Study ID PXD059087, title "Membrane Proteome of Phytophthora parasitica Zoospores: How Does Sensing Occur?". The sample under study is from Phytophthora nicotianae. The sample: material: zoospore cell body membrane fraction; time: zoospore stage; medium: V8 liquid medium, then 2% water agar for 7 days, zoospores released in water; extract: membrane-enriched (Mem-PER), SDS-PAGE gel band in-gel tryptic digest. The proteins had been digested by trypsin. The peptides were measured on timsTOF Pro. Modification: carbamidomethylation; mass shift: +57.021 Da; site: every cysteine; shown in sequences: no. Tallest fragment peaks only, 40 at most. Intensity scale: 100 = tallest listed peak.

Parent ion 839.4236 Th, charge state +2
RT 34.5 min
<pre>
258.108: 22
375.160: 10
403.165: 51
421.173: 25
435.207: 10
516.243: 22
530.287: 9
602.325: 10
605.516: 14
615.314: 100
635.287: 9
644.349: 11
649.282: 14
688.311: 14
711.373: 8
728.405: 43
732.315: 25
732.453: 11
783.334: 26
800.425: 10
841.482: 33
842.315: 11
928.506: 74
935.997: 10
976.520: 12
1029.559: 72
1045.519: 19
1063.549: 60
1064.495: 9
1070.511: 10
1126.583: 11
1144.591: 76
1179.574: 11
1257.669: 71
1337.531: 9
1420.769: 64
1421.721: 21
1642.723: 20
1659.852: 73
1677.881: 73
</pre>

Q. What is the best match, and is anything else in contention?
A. EQYLDTSLIYAYAK, secure, 99%

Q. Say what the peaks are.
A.
615.314,y5
728.405,y6
841.482,y7
928.506,y8
1029.559,y9
1144.591,y10
1257.669,y11
258.108,b2
421.173,b3
649.282,b5
1063.549,b9
711.373,y6-17
1126.583,y10-18
403.165,b3-18
516.243,b4-18
732.315,b6-18
1045.519,b9-18

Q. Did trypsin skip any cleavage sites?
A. Missed sites: 0.

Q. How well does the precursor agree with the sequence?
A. The error is +1.7 ppm relative to the theoretical m/z of 839.4222.